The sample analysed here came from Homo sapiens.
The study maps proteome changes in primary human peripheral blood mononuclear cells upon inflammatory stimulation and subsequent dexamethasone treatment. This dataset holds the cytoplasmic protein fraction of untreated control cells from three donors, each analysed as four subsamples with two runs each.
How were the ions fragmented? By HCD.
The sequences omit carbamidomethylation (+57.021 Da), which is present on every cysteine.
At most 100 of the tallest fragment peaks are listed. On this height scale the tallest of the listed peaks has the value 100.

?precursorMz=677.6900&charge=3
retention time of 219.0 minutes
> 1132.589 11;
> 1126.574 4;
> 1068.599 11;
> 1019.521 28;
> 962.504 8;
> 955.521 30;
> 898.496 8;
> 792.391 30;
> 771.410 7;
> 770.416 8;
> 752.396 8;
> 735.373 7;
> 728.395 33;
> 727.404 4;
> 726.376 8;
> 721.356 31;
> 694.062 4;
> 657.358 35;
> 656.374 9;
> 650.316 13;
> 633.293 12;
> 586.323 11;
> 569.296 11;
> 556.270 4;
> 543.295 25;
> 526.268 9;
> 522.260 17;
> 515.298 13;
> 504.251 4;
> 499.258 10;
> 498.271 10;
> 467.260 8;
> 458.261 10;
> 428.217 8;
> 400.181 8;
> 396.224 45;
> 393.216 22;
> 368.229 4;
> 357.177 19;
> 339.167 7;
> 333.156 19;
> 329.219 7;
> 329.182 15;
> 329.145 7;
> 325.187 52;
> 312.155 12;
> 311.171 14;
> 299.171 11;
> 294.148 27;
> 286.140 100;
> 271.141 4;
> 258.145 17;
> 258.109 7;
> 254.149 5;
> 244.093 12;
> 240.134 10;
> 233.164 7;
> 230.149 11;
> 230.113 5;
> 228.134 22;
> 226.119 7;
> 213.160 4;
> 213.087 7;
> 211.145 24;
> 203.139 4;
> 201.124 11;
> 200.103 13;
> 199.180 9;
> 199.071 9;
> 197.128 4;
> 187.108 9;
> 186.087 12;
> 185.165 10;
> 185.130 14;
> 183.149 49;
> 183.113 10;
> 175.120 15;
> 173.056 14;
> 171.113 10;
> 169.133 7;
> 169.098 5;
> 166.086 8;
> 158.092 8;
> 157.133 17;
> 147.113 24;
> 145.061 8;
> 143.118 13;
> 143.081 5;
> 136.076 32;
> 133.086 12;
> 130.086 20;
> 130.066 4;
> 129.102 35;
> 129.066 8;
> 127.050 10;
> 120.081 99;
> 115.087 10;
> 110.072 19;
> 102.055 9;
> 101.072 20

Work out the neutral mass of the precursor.
2030.048 Da, calculated as (m/z − 1.00728) × 3.

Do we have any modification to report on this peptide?
Yes, this peptide carries oxidation on M19.

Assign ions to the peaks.
147.113 -> y1; 294.148 -> y2; 393.216 -> y3; 522.260 -> y4; 650.316 -> y5; 721.356 -> y6; 792.391 -> y7; 962.504 -> y9; 1019.521 -> y10; 173.056 -> b2; 286.140 -> b3; 357.177 -> b4; 752.396 -> b8; 129.102 -> y1-18; 130.086 -> y1-17; 230.149 -> y2-64; 329.219 -> y3-64; 458.261 -> y4-64; 504.251 -> y4-18; 586.323 -> y5-64; 633.293 -> y5-17; 657.358 -> y6-64; 728.395 -> y7-64; 898.496 -> y9-64; 955.521 -> y10-64; 1068.599 -> y11-64; 339.167 -> b4-18; 735.373 -> b8-17; 145.061 -> a2; 258.145 -> a3; 329.182 -> a4; 228.134 -> int(IGG); 271.141 -> int(AAQ); 299.171 -> int(INA); 325.187 -> int(PIN); 329.145 -> int(AQE); 333.156 -> int(NAF); 396.224 -> int(APIN); 400.181 -> int(AAQE); 428.217 -> int(AQEV); 543.295 -> int(PINAF); 656.374 -> int(PINAFI); 101.072 -> imm. Q; 102.055 -> imm. E; 120.081 -> imm. F

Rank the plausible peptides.
GDLAPINAFIGGLAAQEVM[Oxidation]K - confident